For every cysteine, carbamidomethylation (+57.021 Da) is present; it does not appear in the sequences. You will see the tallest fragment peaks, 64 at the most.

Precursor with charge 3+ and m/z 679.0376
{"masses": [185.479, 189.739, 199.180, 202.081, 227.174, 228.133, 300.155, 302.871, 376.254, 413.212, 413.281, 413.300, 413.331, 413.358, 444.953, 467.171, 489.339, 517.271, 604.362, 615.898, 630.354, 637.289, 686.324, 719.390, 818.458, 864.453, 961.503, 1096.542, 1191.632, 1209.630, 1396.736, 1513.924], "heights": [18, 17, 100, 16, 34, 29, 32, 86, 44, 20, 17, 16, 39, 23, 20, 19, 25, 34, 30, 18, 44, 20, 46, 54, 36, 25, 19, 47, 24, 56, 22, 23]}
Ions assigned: 376.254 (y3); 489.339 (y4); 604.362 (y5); 719.390 (y6); 818.458 (y7); 1096.542 (y9); 1209.630 (y10); 961.503 (y17 2+); 227.174 (b2); 199.180 (a2); 202.081 (int(NS)); 228.133 (int(IN)); 300.155 (int(LGE))
Putative peptide: LLGEINSVIDYVDDIKTK
Probability: 99%
Mods: none
Chemical formula: C91H151N21O31
Theoretical neutral mass: 2034.0885 Da
Error: +1.2 ppm
Backbone bonds with an ion: 9 of 17
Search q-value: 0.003
Species: Mus musculus
Measured neutral mass: 2034.091 Da

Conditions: Taxon: Mus musculus. Digestion was done with trypsin. Mass spectrometer Q Exactive, fragmentation HCD.